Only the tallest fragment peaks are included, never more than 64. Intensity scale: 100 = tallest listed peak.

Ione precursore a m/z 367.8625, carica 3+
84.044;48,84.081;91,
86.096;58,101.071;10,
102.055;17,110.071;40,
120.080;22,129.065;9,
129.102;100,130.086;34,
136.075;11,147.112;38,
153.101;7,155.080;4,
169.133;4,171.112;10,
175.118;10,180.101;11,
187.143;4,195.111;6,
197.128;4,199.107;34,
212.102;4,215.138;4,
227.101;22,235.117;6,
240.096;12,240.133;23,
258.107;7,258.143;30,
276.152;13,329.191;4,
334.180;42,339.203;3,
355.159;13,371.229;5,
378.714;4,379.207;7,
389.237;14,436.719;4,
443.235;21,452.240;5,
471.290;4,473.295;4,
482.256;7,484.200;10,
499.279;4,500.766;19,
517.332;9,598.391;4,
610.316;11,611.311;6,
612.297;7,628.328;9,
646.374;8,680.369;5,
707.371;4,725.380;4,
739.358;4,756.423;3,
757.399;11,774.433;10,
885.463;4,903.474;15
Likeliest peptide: TPEQEKIEK [99%]
Formula: C47H80N12O18; Precursor error: -5.1 ppm; Stretches of unproven order: none
Peak identities:
m/z 84.04: imm(E-H2O)
m/z 84.08: imm(K-NH3)
m/z 86.10: imm(L/I)
m/z 101.07: imm(Q)
m/z 102.06: imm(E)
m/z 129.10: y1-H2O+
m/z 130.09: y1-NH3+
m/z 147.11: y1+
m/z 171.11: a2+
m/z 199.11: b2+
m/z 258.14: y2-H2O+
m/z 276.15: y2+
m/z 334.18: y8+++
m/z 355.16: int(PEQ)
m/z 371.23: y3-H2O+
m/z 378.71: y6-H2O++
m/z 379.21: y6-NH3++
m/z 389.24: y3+
m/z 443.24: y7-H2O++
m/z 452.24: y7++
m/z 484.20: int(PEQE)
m/z 500.77: y8++
m/z 517.33: y4+
m/z 612.30: int(PEQEK)
m/z 646.37: y5+
m/z 725.38: int(PEQEKI)
m/z 756.42: y6-H2O+
m/z 757.40: y6-NH3+
m/z 774.43: y6+
m/z 885.46: y7-H2O+
m/z 903.47: y7+

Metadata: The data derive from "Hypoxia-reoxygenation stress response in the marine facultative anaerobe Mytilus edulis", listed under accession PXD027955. Derived from Mytilus edulis. Recorded for this sample: material: digestive gland mitochondria; extract: phosphoprotein enrichment; treatment: normoxic control. Proteins were cut into peptides with trypsin. Spectra were acquired on Q Exactive.